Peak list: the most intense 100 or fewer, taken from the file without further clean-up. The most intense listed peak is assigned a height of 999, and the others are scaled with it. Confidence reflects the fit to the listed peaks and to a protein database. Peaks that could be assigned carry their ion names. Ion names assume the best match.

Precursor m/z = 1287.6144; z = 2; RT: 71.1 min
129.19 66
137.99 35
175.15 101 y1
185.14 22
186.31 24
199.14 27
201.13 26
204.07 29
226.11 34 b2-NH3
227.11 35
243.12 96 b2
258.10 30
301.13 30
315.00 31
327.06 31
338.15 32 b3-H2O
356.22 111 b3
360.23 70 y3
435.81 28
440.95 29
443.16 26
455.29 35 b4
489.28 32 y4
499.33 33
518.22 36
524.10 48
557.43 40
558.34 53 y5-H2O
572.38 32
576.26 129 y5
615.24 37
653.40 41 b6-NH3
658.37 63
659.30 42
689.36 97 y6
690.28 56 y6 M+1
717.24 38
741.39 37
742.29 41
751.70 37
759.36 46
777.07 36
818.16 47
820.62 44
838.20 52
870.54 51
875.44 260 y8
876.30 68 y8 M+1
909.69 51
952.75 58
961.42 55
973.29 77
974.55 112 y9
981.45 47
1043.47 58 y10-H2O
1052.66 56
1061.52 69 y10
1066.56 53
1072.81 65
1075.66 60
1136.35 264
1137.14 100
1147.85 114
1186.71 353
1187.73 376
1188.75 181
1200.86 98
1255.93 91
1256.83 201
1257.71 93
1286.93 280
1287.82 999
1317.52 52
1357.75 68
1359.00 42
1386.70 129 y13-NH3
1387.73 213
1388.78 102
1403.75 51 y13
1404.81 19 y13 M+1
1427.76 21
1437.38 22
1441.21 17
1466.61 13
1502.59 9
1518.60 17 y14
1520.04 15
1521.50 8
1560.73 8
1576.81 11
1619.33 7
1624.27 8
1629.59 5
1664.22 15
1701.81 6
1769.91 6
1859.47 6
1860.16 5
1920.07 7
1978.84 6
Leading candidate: ELLVSQQEEDLDNSVGELSEGQR
Probability: 99%
Theoretical neutral mass: 2573.2093 Da; Share of listed intensity explained: 23%; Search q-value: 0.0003; Neutral mass: 2573.214 Da

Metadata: The sample derives from Mus musculus. Sample details: strain: TX1072 female embryonic stem cell line or derived clone; material: embryonic stem cell nuclear extract; extract: anti-FLAG immunoprecipitation, on-bead digest. The peptides result from digestion with trypsin. Mass spectrometer: Orbitrap Fusion. Fragmentation method: HCD. MS2 resolution: low (0.5 m/z tolerance).